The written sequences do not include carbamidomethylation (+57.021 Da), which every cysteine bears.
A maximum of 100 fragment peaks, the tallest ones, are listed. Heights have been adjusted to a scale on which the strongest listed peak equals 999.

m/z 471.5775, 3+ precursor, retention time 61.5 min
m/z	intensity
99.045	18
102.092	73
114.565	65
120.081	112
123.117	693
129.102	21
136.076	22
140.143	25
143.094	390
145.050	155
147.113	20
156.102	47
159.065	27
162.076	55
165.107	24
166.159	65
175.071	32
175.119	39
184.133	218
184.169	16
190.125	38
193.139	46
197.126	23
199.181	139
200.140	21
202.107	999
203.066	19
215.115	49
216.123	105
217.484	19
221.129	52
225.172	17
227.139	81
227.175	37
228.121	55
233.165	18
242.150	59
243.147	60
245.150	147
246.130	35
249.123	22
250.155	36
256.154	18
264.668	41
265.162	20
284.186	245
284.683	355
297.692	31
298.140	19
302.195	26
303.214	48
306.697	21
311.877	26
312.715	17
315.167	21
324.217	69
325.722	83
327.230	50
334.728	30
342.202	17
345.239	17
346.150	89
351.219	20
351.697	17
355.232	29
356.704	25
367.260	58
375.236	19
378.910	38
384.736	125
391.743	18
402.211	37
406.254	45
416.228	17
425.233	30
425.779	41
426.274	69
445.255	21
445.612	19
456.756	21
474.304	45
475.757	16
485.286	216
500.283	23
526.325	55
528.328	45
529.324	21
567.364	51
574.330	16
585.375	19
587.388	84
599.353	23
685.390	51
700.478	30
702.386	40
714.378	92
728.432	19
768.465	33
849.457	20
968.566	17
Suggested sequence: DSLFTFGAGVDKR
Chance of being right: 90%
PTMs: none
Molecular formula: C63H97N17O20
Precursor error: +0.8 ppm
Backbone bonds with an ion: 7 of 12
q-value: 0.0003
Taxon: Ectocarpus siliculosus
Observed mass: 1411.711 Da
Order not fixed by the main ion series: D1-S2, L3-F4, G7-A8, G9-D11
Matched peaks: 120.081 [imm F], 303.214 [y2], 702.386 [y7], 175.119 [y1], 250.155 [y4-H2O 2+], 175.071 [a2], 425.233 [y8 2+], 500.283 [y4-NH3], 849.457 [y8], 203.066 [b2], 298.140 [b3-H2O], 351.697 [y7 2+], 416.228 [y8-H2O 2+], 574.330 [y5], 475.757 [y9 2+]

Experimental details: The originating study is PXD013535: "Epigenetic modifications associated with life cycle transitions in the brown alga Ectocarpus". The biological material was derived from Ectocarpus siliculosus. Conditions of this sample: strain: Ec32; material: histones from isolated nuclei; extract: acid-extracted histones, SDS-PAGE gel band, protease digest. Protease: trypsin. Fragmentation was carried out by HCD, with Q Exactive HF-X as the instrument.